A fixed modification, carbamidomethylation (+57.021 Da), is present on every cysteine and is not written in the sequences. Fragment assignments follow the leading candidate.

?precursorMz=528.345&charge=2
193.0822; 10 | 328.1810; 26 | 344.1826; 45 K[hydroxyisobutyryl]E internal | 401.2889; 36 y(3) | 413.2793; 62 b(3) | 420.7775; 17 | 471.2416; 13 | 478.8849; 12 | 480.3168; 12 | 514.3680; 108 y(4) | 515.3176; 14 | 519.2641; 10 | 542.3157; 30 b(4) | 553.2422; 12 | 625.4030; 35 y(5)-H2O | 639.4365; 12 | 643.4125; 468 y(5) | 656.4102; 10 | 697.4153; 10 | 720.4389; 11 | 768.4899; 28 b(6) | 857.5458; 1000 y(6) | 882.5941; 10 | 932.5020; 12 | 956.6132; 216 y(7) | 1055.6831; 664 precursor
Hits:
1. VVK[hydroxyisobutyryl]EILIR [0.90]
Modified residues: hydroxyisobutyrylation on K3
Elemental formula: C49H90N12O13
Monoisotopic mass: 1054.6750 Da
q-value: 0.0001
From protein: Inositol 1,4,5-trisphosphate-gated calcium channel ITPR1 (Itpr1, P11881)
Position in protein: 1175-1182
Measured neutral mass: 1054.675 Da
Order not fixed by the main ion series: I7-R8

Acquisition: Sampled organism(s): Mus musculus. Conditions of this sample: material: kidney. The sample was digested using trypsin. Instrument | timsTOF Pro. Multiply charged fragments may be listed at their singly charged m/z, since the data were charge-deconvoluted.